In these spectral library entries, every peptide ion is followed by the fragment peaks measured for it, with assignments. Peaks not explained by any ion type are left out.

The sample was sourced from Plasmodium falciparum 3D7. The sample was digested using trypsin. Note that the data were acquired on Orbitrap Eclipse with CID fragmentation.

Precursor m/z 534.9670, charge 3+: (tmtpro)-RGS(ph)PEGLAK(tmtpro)
918.558(616) [y6]
692.463(594) [y4]
685.336(55) [b3]
635.442(165) [y3]
587.359(828) [b3-H3PO4]
576.791(268) [b8^2+]
541.272(141) [b7^2+]
528.964(116) [p-H2O^3+]
527.803(63) [b8-H3PO4^2+]
522.358(762) [y2]
492.284(157) [b7-H3PO4^2+]
484.730(325) [b6^2+]
459.783(708) [y6^2+]
456.219(617) [b5^2+]
451.321(391) [y1]
450.778(116) [y6-H2O^2+]
435.741(97) [b6-H3PO4^2+]
407.231(219) [b5-H3PO4^2+]
397.208(53) [int(PEGL)]
343.172(271) [b3^2+]
294.183(1000) [b3-H3PO4^2+]
284.124(55) [int(PEG)]
Est. probability: 0.99